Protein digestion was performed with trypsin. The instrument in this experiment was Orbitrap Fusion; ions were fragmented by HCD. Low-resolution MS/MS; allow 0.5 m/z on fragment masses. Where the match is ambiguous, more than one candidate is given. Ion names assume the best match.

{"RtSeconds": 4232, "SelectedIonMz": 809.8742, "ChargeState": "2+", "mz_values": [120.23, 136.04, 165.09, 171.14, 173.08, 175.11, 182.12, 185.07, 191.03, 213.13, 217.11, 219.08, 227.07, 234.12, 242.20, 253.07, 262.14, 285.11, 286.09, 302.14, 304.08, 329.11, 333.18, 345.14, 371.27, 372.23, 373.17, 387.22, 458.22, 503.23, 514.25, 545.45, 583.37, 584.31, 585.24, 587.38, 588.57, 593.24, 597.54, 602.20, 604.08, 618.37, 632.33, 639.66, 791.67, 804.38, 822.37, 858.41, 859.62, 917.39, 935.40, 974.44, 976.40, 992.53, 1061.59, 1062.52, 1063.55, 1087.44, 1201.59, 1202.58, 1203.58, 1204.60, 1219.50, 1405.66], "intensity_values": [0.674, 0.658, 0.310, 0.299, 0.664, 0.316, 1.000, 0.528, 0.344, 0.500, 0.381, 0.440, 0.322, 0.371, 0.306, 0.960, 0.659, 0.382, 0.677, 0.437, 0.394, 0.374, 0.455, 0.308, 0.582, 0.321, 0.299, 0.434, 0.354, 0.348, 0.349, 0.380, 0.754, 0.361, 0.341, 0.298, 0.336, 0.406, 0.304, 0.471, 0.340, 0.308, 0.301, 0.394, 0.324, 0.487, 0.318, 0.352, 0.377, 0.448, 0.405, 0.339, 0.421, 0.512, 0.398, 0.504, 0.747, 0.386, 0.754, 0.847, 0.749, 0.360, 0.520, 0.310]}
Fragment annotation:
- immonium F, 120.23
- immonium Y, 136.04
- b2, 173.08
- y1, 182.12
- y2, 253.07
- b3-H2O, 286.09
- b3, 304.08
- y4, 514.25
- b6, 593.24
- b8, 822.37
- b9, 935.40
- b10, 992.53
- b12, 1219.50
Rank 1: ATMSSDTQLGLNFAY [0.99]
Calculated mass: 1617.7345 Da | Bond coverage: 10 of 14 | Neutral mass: 1617.734 Da